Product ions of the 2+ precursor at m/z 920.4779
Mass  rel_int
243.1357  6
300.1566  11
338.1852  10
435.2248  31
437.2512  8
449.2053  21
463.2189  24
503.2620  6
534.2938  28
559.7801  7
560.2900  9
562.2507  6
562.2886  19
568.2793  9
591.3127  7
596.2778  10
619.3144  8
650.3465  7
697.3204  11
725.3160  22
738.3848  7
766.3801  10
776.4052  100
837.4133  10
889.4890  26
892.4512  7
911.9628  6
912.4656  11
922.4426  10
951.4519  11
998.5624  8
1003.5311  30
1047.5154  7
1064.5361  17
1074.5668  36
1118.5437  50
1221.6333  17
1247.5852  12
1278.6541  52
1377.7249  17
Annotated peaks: 243.1357 is b2, 300.1566 is b3, 338.1852 is y2, 435.2248 is a4, 437.2512 is y3, 449.2053 is internal EGYV, 463.2189 is b4, 534.2938 is a5, 562.2886 is b5, 591.3127 is a6, 619.3144 is b6, 738.3848 is a7, 766.3801 is b7, 776.4052 is y6, 837.4133 is b8, 889.4890 is y7, 911.9628 is p-17^2+, 912.4656 is p-17^2+ isotope, 951.4519 is b9, 1003.5311 is y8, 1047.5154 is b10-17, 1064.5361 is b10, 1074.5668 is y9, 1221.6333 is y10, 1278.6541 is y11, 1377.7249 is y12
Rank 1: LEGYVGFANLPNQVYR - 99%
Modified residues: none | Chemical formula: C85H126N22O24 | Theoretical neutral mass: 1838.9315 Da | Precursor error: +5.3 ppm | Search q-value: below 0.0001 | Protein match: Septin-7 (SEPTIN7, Q16181) | Position in protein: 27-42 | Precursor neutral mass: 1838.941 Da | Termini: one end was not made by the enzyme

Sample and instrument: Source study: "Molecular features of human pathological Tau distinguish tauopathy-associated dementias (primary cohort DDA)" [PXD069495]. This sample is of Homo sapiens origin. Pathological Tau was isolated from post-mortem brains of people with different tauopathies (Alzheimer disease, familial AD, chronic traumatic encephalopathy, corticobasal degeneration, Pick's disease, progressive supranuclear palsy, dementia with Lewy bodies) and healthy controls to map disease-specific post-translational modifications. This subset holds data-dependent acquisition runs of sarkosyl-insoluble Tau fractions from Alzheimer disease and chronic traumatic encephalopathy cases. Experimental condition: material: cerebral cortex; clinical group: Alzheimer disease; extract: sarkosyl-insoluble fraction. enzyme=trypsin. Data were collected on timsTOF Pro.